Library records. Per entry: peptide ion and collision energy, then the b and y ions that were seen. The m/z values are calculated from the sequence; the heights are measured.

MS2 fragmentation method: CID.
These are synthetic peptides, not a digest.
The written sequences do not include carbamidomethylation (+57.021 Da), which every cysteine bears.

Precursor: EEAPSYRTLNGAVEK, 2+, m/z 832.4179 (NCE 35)
picco 259.092 int. 11 [b2]
picco 276.155 int. 6 [y2]
picco 330.130 int. 36 [b3]
picco 375.224 int. 4 [y3]
picco 427.182 int. 2 [b4]
picco 446.261 int. 2 [y4]
picco 503.282 int. 14 [y5]
picco 514.214 int. 1 [b5]
picco 575.814 int. 19 [y10^2+]
picco 581.280 int. 1 [b10^2+]
picco 609.791 int. 2 [b11^2+]
picco 617.325 int. 4 [y6]
picco 619.330 int. 2 [y11^2+]
picco 645.310 int. 7 [b12^2+]
picco 667.857 int. 33 [y12^2+]
picco 677.278 int. 2 [b6]
picco 694.844 int. 7 [b13^2+]
picco 703.375 int. 100 [y13^2+]
picco 730.409 int. 4 [y7]
picco 759.365 int. 6 [b14^2+]
picco 767.897 int. 20 [y14^2+]
picco 934.427 int. 2 [b8]
picco 987.558 int. 3 [y9]
picco 1047.510 int. 7 [b9]
picco 1150.621 int. 2 [y10]
picco 1161.553 int. 8 [b10]
picco 1218.575 int. 1 [b11]
picco 1237.654 int. 1 [y11]
picco 1289.612 int. 10 [b12]
picco 1334.706 int. 7 [y12]
picco 1388.680 int. 19 [b13]
picco 1405.743 int. 2 [y13]
picco 1517.723 int. 17 [b14]
picco 1534.786 int. 3 [y14]

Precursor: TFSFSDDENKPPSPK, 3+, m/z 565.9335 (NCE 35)
picco 249.123 int. 10 [b2]
picco 384.224 int. 1 [y7^2+]
picco 506.259 int. 2 [y9^2+]
picco 525.303 int. 2 [y5]
picco 607.288 int. 6 [y11^2+]
picco 680.823 int. 5 [y12^2+]
picco 724.339 int. 100 [y13^2+]

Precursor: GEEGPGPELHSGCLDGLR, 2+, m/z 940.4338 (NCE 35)
picco 345.224 int. 36 [y3]
picco 460.251 int. 2 [y4]
picco 470.188 int. 1 [b5]
picco 527.210 int. 1 [b6]
picco 564.285 int. 4 [y10^2+]
picco 573.336 int. 1 [y5]
picco 677.333 int. 11 [y12^2+]
picco 705.843 int. 10 [y13^2+]
picco 733.366 int. 5 [y6]
picco 753.305 int. 8 [b8]
picco 754.370 int. 73 [y14^2+]
picco 768.325 int. 2 [b15^2+]
picco 782.880 int. 100 [y15^2+]
picco 790.388 int. 32 [y7]
picco 796.836 int. 2 [b16^2+]
picco 847.402 int. 30 [y16^2+]
picco 853.378 int. 2 [b17^2+]
picco 866.389 int. 9 [b9]
picco 877.420 int. 71 [y8]
picco 911.923 int. 2 [y17^2+]
picco 1003.448 int. 41 [b10]
picco 1014.479 int. 74 [y9]
picco 1090.480 int. 17 [b11]
picco 1127.563 int. 48 [y10]
picco 1147.501 int. 4 [b12]
picco 1256.605 int. 2 [y11]
picco 1307.532 int. 2 [b13]
picco 1353.658 int. 29 [y12]
picco 1410.679 int. 7 [y13]
picco 1420.616 int. 6 [b14]
picco 1507.732 int. 5 [y14]
picco 1535.643 int. 56 [b15]
picco 1592.665 int. 2 [b16]
picco 1705.749 int. 8 [b17]

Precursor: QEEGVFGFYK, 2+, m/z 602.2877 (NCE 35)
picco 258.108 int. 4 [b2]
picco 310.176 int. 7 [y2]
picco 387.151 int. 3 [b3]
picco 409.216 int. 2 [y7^2+]
picco 457.245 int. 4 [y3]
picco 473.737 int. 5 [y8^2+]
picco 514.266 int. 40 [y4]
picco 543.241 int. 2 [b5]
picco 661.334 int. 100 [y5]
picco 690.309 int. 1 [b6]
picco 760.403 int. 6 [y6]
picco 817.424 int. 17 [y7]
picco 946.467 int. 14 [y8]
picco 1057.463 int. 2 [b9]

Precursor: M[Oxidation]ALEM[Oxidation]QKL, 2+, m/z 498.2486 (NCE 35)
picco 219.080 int. 41 [b2]
picco 260.197 int. 16 [y2]
picco 268.149 int. 6 [y4^2+]
picco 332.164 int. 59 [b3]
picco 332.670 int. 9 [y5^2+]
picco 388.255 int. 9 [y3]
picco 389.212 int. 12 [y6^2+]
picco 424.731 int. 34 [y7^2+]
picco 432.701 int. 66 [b7^2+]
picco 461.206 int. 22 [b4]
picco 535.291 int. 38 [y4]
picco 608.242 int. 16 [b5]
picco 664.333 int. 100 [y5]
picco 736.300 int. 44 [b6]
picco 777.417 int. 88 [y6]
picco 848.455 int. 38 [y7]
picco 864.395 int. 12 [b7]

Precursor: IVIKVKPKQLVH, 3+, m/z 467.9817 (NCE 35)
picco 156.077 int. 16 [y1]
picco 213.160 int. 16 [b2]
picco 255.145 int. 2 [y2]
picco 326.244 int. 2 [b3]
picco 341.255 int. 4 [b6^2+]
picco 361.221 int. 7 [y6^2+]
picco 368.229 int. 5 [y3]
picco 425.269 int. 5 [y7^2+]
picco 454.339 int. 7 [b4]
picco 474.803 int. 6 [y8^2+]
picco 496.288 int. 2 [y4]
picco 517.858 int. 12 [b9^2+]
picco 538.851 int. 27 [y9^2+]
picco 553.407 int. 4 [b5]
picco 574.400 int. 2 [b10^2+]
picco 595.393 int. 100 [y10^2+]
picco 624.383 int. 50 [y5]
picco 644.927 int. 21 [y11^2+]
picco 681.502 int. 1 [b6]
picco 721.436 int. 13 [y6]
picco 849.531 int. 3 [y7]
picco 948.599 int. 4 [y8]
picco 1034.708 int. 11 [b9]

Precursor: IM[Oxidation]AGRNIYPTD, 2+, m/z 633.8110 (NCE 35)
picco 235.092 int. 3 [y2]
picco 261.127 int. 2 [b2]
picco 332.145 int. 51 [y3]
picco 386.710 int. 1 [b7^2+]
picco 468.233 int. 2 [y8^2+]
picco 495.209 int. 14 [y4]
picco 516.768 int. 6 [b9^2+]
picco 545.286 int. 3 [b5]
picco 567.292 int. 17 [b10^2+]
picco 577.269 int. 4 [y10^2+]
picco 772.413 int. 14 [b7]
picco 935.477 int. 100 [b8]
picco 1006.495 int. 8 [y9]

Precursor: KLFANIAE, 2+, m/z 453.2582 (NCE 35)
picco 148.060 int. 33 [y1]
picco 219.098 int. 24 [y2]
picco 242.186 int. 4 [b2]
picco 332.182 int. 11 [y3]
picco 344.213 int. 11 [b6^2+]
picco 379.732 int. 57 [b7^2+]
picco 389.255 int. 9 [b3]
picco 446.225 int. 2 [y4]
picco 460.292 int. 7 [b4]
picco 517.262 int. 9 [y5]
picco 574.335 int. 12 [b5]
picco 664.330 int. 7 [y6]
picco 687.419 int. 50 [b6]
picco 758.456 int. 100 [b7]

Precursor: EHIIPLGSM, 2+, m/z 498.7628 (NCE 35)
picco 150.058 int. 19 [y1]
picco 237.090 int. 25 [y2]
picco 267.109 int. 12 [b2]
picco 294.112 int. 24 [y3]
picco 352.211 int. 4 [b6^2+]
picco 380.193 int. 100 [b3]
picco 407.196 int. 9 [y4]
picco 424.237 int. 34 [b8^2+]
picco 434.241 int. 5 [y8^2+]
picco 493.277 int. 9 [b4]
picco 504.249 int. 100 [y5]
picco 590.330 int. 4 [b5]
picco 617.333 int. 15 [y6]
picco 703.414 int. 53 [b6]
picco 730.417 int. 1 [y7]
picco 760.435 int. 38 [b7]
picco 847.467 int. 61 [b8]

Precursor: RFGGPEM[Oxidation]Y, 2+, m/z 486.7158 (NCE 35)
picco 182.081 int. 27 [y1]
picco 304.177 int. 7 [b2]
picco 322.661 int. 2 [b6^2+]
picco 329.117 int. 26 [y2]
picco 361.198 int. 6 [b3]
picco 396.179 int. 100 [b7^2+]
picco 418.220 int. 15 [b4]
picco 458.159 int. 3 [y3]
picco 515.273 int. 4 [b5]
picco 555.212 int. 6 [y4]
picco 612.233 int. 4 [y5]
picco 644.315 int. 34 [b6]
picco 669.255 int. 6 [y6]
picco 791.350 int. 65 [b7]